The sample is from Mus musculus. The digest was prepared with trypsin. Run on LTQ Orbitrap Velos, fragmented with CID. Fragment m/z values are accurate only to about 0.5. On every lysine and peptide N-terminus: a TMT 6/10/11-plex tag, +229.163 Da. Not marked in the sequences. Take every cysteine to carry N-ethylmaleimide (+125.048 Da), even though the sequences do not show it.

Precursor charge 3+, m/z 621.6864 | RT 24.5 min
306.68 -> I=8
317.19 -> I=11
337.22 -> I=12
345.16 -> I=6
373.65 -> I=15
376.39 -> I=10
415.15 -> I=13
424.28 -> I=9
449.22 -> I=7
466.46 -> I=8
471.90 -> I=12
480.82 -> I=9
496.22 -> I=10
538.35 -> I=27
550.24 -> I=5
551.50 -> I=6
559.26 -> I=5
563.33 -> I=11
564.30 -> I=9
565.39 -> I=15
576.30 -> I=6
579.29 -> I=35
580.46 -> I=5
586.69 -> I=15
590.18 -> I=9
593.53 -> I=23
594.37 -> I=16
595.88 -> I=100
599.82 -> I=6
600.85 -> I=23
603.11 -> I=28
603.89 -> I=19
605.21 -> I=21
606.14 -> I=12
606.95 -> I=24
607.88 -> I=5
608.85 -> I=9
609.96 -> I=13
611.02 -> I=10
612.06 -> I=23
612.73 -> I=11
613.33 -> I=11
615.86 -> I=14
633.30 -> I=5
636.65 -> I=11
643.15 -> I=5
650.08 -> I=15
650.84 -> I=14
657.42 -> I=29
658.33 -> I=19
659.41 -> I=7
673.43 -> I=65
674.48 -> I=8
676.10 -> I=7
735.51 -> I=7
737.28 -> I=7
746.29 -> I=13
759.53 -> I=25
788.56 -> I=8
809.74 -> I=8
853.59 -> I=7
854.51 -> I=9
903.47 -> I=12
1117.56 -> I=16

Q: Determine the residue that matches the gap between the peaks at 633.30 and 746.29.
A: The gap comes to 112.99. The residue that fits is leucine or isoleucine (L/I), residue mass 113.08.

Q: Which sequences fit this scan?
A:
1. EHHITIDDPSLK | near certain

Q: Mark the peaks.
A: b3²⁺ at 317.19, y4²⁺ at 337.22, b4²⁺ at 373.65, y1 at 376.39, b5²⁺ at 424.28, b6-H2O²⁺ at 471.90, b6²⁺ at 480.82, b2 at 496.22, b7²⁺ at 538.35, y8-H2O²⁺ at 550.24, y3 at 576.30, b8²⁺ at 595.88, a3 at 605.21, b3 at 633.30, y4 at 673.43, y4 isotope at 674.48, b11-H2O²⁺ at 735.51, b4 at 746.29, y5 at 788.56, y6 at 903.47, y8 at 1117.56

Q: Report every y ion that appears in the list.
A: y1, y3, y4, y5, y6 and y8.